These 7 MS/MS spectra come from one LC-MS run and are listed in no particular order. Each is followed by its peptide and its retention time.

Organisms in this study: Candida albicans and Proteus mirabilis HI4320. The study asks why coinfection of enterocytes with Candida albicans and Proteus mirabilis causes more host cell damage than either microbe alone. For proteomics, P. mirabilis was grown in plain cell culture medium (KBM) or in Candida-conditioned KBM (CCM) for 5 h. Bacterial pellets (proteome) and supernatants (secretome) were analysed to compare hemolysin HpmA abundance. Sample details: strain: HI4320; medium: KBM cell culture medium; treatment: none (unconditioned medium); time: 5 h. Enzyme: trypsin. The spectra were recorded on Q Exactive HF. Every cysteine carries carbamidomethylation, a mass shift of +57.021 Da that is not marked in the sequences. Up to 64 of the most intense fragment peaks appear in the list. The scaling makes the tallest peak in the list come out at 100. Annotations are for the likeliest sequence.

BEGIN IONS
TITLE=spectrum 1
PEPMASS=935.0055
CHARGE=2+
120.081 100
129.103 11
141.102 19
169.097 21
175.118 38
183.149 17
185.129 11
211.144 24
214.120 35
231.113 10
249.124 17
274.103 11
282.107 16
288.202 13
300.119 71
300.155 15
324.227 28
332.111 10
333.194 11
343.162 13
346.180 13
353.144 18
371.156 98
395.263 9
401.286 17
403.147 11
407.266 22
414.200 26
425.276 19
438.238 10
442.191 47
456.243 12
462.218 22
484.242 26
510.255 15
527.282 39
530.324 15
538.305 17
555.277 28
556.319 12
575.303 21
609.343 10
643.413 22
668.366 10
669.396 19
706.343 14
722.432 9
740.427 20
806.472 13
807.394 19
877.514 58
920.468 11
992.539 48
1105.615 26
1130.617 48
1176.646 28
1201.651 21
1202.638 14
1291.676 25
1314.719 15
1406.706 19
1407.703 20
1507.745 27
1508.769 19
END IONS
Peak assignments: 462.218 [y4]; 575.303 [y5]; 706.343 [y6]; 807.394 [y7]; 920.468 [y8]; 1130.617 [y10]; 1201.651 [y11]; 1314.719 [y12]; 169.097 [b2]; 371.156 [b4]; 442.191 [b5]; 555.277 [b6]; 668.366 [b7]; 129.103 [y1-H2O]; 353.144 [b4-H2O]; 141.102 [a2]; 343.162 [a4]; 414.200 [a5]; 527.282 [a6]; 274.103 [internal SDA]; 282.107 [internal PSD-H2O]; 300.119 [internal PSD]; 300.155 [internal DAI]; 324.227 [internal PII]; 346.180 [internal ITM]; 395.263 [internal ILAP]; 425.276 [internal PIIT]; 484.242 [internal PSDAI]; 556.319 [internal PIITM]; 669.396 [internal PIITMI]
Best hit: APSDAILAPIITMIAEDK
Match confidence: near certain
Other candidates: none in contention
Probably co-isolated: GGVFTDDALDAYLELLR, 2+, precursor 934.47. Ions: 175.118 [y1]; 214.120 [b3]; 288.202 [y2]; 401.286 [y3]; 643.413 [y5]; 806.472 [y6]; 877.514 [y7]; 992.539 [y8]; 1406.706 [y12]
RT (min): 174.6

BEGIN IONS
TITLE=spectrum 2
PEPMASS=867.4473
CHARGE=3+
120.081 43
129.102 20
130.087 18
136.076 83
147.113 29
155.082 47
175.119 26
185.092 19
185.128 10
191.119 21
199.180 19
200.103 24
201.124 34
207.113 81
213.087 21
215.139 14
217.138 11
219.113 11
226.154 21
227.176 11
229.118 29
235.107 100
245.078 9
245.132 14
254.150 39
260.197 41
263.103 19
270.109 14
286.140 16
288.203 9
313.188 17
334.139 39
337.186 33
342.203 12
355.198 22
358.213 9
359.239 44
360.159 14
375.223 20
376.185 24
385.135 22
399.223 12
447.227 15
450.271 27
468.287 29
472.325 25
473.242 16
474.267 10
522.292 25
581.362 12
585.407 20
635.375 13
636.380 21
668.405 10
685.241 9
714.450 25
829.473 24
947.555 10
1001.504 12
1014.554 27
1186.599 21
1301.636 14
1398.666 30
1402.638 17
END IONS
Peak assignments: 175.119 [y1]; 288.203 [y2]; 359.239 [y3]; 472.325 [y4]; 585.407 [y5]; 714.450 [y6]; 829.473 [y7]; 1014.554 [y9]; 1186.599 [y11]; 1301.636 [y12]; 1398.666 [y13]; 219.113 [b2]; 334.139 [b3]; 447.227 [b4]; 191.119 [a2]; 270.109 [internal PDG]; 286.140 [internal DLG]; 342.203 [internal LLD]; 358.213 [internal LML]; 360.159 [internal DLM]; 376.185 [internal FDL]; 385.135 [internal PDGD]; 399.223 [internal LDLG]; 473.242 [internal DLML]; 120.081 [imm F]
Best hit: AFDLMLLDLGLPDGDGQDELIALR
Match confidence: near certain
Other candidates: none in contention
Probably co-isolated: YAVPGVTLISPPPHHDIYSIEDLAQLIFDLK, 4+, precursor 866.21. Ions: 147.113 [y1]; 235.107 [b2]; 260.197 [y2]; 375.223 [y3]; 522.292 [y4]; 635.375 [y5]; 947.555 [y8]
RT (min): 181.6

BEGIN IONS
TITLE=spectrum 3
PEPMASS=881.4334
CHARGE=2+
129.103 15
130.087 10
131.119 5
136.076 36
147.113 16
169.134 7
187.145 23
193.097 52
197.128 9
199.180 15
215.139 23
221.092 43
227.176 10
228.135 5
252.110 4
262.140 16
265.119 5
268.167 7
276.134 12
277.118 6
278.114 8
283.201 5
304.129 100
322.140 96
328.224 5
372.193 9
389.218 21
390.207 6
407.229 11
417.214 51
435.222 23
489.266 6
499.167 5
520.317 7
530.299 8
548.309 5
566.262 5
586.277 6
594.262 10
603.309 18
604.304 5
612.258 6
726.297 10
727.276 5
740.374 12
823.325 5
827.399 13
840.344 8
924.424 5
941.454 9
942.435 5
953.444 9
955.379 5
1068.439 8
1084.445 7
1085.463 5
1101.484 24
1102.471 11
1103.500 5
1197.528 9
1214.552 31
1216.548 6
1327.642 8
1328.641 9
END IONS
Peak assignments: 147.113 [y1]; 262.140 [y2]; 489.266 [y4]; 603.309 [y5]; 740.374 [y6]; 827.399 [y7]; 1101.484 [y9]; 1214.552 [y10]; 1327.642 [y11]; 221.092 [b2]; 322.140 [b3]; 435.222 [b4]; 548.309 [b5]; 129.103 [y1-H2O]; 130.087 [y1-NH3]; 586.277 [y5-NH3]; 924.424 [y8-NH3]; 1084.445 [y9-NH3]; 1197.528 [y10-NH3]; 304.129 [b3-H2O]; 417.214 [b4-H2O]; 530.299 [b5-H2O]; 193.097 [a2]; 407.229 [a4]; 520.317 [a5]; 187.145 [internal TL-CO]; 197.128 [internal TL-H2O]; 199.180 [internal LI-CO]; 215.139 [internal TL]; 227.176 [internal LI]; 228.135 [internal NL]; 252.110 [internal HN]; 265.119 [internal YT]; 328.224 [internal TLI]; 136.076 [imm Y]; 1328.641 [y11 isotope]
Best hit: GYTLILCNSHNNLDK
Match confidence: near certain
Other candidates: none in contention
RT (min): 57.5

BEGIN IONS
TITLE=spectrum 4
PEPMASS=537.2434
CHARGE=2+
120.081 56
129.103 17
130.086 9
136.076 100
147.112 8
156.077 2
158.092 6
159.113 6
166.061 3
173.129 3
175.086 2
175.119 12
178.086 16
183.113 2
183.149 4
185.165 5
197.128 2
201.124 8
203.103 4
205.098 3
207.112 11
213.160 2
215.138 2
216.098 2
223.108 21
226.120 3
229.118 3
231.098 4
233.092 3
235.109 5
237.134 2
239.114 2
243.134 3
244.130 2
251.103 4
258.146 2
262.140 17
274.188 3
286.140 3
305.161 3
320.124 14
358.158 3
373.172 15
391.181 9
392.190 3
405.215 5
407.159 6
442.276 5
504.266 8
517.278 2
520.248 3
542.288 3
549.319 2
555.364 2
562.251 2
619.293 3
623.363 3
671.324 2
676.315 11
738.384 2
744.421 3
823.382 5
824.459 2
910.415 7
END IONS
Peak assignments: 147.112 [y1]; 262.140 [y2]; 391.181 [y3]; 504.266 [y4]; 619.293 [y5]; 676.315 [y6]; 823.382 [y7]; 910.415 [y8]; 251.103 [b2]; 129.103 [y1-H2O]; 130.086 [y1-NH3]; 244.130 [y2-H2O]; 373.172 [y3-H2O]; 233.092 [b2-H2O]; 223.108 [a2]; 201.124 [internal DI-CO]; 205.098 [internal FG]; 207.112 [internal SF-CO]; 215.138 [internal IE-CO]; 229.118 [internal DI]; 235.109 [internal SF]; 243.134 [internal IE]; 286.140 [internal GDI]; 320.124 [internal FGD]; 358.158 [internal DIE]; 120.081 [imm F]; 136.076 [imm Y]
Best hit: YSFGDIEDK
Match confidence: near certain
Other candidates: none in contention
RT (min): 57.0

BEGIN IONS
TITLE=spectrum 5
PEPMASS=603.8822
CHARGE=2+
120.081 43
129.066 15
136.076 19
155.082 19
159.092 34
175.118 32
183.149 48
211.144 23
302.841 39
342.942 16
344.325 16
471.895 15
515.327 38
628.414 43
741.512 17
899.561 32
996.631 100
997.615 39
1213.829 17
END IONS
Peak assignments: 175.118 [y1]; 515.327 [y5]; 628.414 [y6]; 899.561 [y9]; 996.631 [y10]; 211.144 [b2]; 183.149 [a2]; 129.066 [internal GA]; 155.082 [internal PG]
Best hit: LPPGTIIGAIVR
Match confidence: near certain
Other candidates: none in contention
RT (min): 117.2

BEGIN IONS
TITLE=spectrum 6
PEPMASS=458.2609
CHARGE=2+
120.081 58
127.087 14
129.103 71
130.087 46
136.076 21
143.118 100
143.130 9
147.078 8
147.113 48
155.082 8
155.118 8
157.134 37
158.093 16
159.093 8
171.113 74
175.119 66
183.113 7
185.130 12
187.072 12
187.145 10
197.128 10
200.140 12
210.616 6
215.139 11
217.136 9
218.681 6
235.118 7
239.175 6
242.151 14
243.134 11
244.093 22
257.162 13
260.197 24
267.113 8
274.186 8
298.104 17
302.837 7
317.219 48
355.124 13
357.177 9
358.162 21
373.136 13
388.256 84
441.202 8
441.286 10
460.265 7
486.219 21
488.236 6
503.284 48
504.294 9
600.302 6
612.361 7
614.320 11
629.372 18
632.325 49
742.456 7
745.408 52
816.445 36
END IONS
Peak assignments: 147.113 [y1]; 260.197 [y2]; 317.219 [y3]; 388.256 [y4]; 503.284 [y5]; 632.325 [y6]; 745.408 [y7]; 816.445 [y8]; 171.113 [b2]; 129.103 [y1-H2O]; 130.087 [y1-NH3]; 614.320 [y6-H2O]; 143.118 [a2]; 157.134 [internal AL-CO]; 185.130 [internal AL]; 187.072 [internal DA]; 215.139 [internal LE-CO]; 242.151 [internal AGL]; 243.134 [internal LE]; 244.093 [internal DAG]; 357.177 [internal DAGL]; 358.162 [internal LED]; 373.136 [internal EDAG]
Best hit: VALEDAGLK
Match confidence: near certain
Other candidates: none in contention
RT (min): 39.0

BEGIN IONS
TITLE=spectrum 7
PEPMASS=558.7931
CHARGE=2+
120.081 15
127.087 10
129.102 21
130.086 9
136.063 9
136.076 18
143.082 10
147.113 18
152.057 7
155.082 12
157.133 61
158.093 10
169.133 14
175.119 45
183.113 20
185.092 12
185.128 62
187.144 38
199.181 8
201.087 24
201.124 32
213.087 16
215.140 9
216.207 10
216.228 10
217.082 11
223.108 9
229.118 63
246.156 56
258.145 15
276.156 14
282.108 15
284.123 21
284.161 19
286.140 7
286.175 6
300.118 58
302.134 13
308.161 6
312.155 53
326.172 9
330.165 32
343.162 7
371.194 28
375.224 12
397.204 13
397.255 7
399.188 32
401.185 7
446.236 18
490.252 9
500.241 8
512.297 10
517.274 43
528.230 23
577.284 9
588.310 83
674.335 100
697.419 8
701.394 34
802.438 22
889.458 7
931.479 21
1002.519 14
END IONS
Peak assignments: 147.113 [y1]; 276.156 [y2]; 375.224 [y3]; 490.252 [y4]; 577.284 [y5]; 674.335 [y6]; 229.118 [b2]; 330.165 [b3]; 129.102 [y1-H2O]; 130.086 [y1-NH3]; 258.145 [y2-H2O]; 312.155 [b3-H2O]; 201.124 [a2]; 282.108 [internal PSD-H2O]; 284.123 [internal SDV-H2O]; 300.118 [internal PSD]; 302.134 [internal SDV]; 399.188 [internal PSDV]; 528.230 [internal PSDVE]
Best hit: LDTIPSDVEK
Match confidence: near certain
Other candidates: none in contention
Probably co-isolated: LAETLAAAEAR, 2+, precursor 558.31. Ions: 175.119 [y1]; 185.128 [b2]; 246.156 [y2]; 446.236 [y4]; 517.274 [y5]; 588.310 [y6]; 701.394 [y7]; 802.438 [y8]; 931.479 [y9]; 1002.519 [y10]
RT (min): 41.2